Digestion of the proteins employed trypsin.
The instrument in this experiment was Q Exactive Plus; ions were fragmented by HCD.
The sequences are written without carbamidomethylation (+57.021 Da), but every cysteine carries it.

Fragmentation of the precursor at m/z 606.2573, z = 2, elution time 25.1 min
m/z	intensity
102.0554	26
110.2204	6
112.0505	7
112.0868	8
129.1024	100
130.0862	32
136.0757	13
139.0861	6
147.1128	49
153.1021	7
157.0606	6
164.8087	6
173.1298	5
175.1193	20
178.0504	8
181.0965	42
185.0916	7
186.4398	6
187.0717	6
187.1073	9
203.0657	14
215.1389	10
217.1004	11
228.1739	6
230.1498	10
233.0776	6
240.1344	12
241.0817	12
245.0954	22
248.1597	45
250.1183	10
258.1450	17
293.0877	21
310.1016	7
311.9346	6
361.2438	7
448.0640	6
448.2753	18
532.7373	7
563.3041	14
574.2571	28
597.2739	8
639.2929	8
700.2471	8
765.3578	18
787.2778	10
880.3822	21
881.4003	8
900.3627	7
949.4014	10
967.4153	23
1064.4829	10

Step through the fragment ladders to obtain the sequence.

The neutral mass calculated from the precursor m/z 606.2573 and charge 2+ is 1210.500 Da.

y ions: C-terminus first, starting mass water plus a proton (19.018):
y1 147.1128: +128.0950 = K
y2 248.1597: +101.0469 = T
y3 361.2438: +113.0841 = L/I
y4 448.2753: +87.0315 = S
y5 563.3041: +115.0288 = D
y7 765.3578: +202.0537 = a mass that would fit D + S
y8 880.3822: +115.0244 = D
y9 967.4153: +87.0331 = S
y10 1064.4829: +97.0676 = P
From the final y ion to the full peptide (MH+): 147.02 = M(+15.99)

That gives M[+15.9949]PSD<202.0537>DSLTK; these steps do not settle the rest. Leu and Ile weigh the same, so both are written L.

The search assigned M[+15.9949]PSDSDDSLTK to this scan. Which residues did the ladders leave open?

The gap of 202.0537 is SD, calculated 202.059.
Calculated mass 1210.502 Da; observed 1210.500 Da.

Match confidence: secure
What each peak is:
* 147.1128 = y1
* 248.1597 = y2
* 361.2438 = y3
* 448.2753 = y4
* 563.3041 = y5
* 765.3578 = y7
* 880.3822 = y8
* 967.4153 = y9
* 1064.4829 = y10
* 532.7373 = y10(2+)
* 245.0954 = b2
* 129.1024 = y1-H2O
* 130.0862 = y1-NH3
* 230.1498 = y2-H2O
* 949.4014 = y9-H2O
* 181.0965 = b2-CH4SO
* 217.1004 = a2
* 574.2571 = precursor-CH4SO(2+)